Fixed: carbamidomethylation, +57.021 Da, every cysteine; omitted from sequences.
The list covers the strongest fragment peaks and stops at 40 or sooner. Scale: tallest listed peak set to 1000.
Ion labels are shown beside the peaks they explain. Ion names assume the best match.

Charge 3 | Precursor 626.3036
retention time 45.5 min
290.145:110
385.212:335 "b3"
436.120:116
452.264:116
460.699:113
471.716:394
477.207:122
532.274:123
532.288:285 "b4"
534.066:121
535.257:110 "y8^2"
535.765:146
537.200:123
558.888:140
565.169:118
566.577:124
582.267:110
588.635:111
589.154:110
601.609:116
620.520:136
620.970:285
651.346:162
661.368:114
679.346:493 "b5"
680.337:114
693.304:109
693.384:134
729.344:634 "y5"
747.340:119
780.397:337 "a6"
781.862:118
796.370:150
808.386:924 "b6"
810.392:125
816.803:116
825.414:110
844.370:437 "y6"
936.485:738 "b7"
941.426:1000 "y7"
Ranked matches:
#1 RLDFFEKPDYDYLR	very strong
Mods: none | Elemental formula: C88H125N21O25 | Precursor neutral mass: 1875.889 Da | Order not shown by the fragments: R1-D3, Y10-R14

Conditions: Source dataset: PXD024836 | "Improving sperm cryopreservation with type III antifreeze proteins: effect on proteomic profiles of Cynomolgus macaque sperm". Digestion protease: trypsin. The data come from timsTOF Pro.